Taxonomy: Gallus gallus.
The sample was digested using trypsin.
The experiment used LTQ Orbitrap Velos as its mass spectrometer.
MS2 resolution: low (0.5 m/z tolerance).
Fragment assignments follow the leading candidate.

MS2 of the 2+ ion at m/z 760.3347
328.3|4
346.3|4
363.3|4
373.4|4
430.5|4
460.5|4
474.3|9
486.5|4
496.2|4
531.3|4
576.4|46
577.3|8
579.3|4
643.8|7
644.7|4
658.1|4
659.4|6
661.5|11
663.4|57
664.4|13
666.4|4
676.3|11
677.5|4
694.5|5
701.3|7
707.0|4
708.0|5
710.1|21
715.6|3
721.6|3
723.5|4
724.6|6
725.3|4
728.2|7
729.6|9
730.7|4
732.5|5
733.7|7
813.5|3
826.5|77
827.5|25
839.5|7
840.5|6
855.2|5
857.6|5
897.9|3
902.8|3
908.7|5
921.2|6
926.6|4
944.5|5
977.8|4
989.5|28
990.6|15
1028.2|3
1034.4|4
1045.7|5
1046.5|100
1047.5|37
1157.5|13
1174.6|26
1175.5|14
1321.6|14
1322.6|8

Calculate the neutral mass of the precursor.
Multiplying (m/z − 1.00728) by 2 gives a neutral mass of 1518.655 Da.

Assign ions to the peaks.
576.4 = y5, 663.4 = y6 +S, 826.5 = y7 +Y, 989.5 = y8 +Y, 1046.5 = y9 +G, 1174.6 = y10 +Q, 1321.6 = y11 +F, 661.5 = y11 2+, 710.1 = y12 2+ +P, 346.3 = b3 +TPF, 474.3 = b4 +Q, 531.3 = b5 +G, 694.5 = b6 +Y, 857.6 = b7 +Y, 944.5 = b8 +S, 1157.5 = y10-NH3, 328.3 = b3-H2O, 676.3 = b6-H2O, 839.5 = b7-H2O, 926.6 = b8-H2O, 666.4 = a6, 577.3 = y5 13C, 664.4 = y6 13C, 827.5 = y7 13C, 990.6 = y8 13C, 1047.5 = y9 13C, 1175.5 = y10 13C, 1322.6 = y11 13C

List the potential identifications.
TPFQGYYSPC(cam)SGR
P(correct): 0.99

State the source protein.
Sperm microtubule inner protein 6 (C9orf24, A0A8V0Y8P9), residues 188 to 200.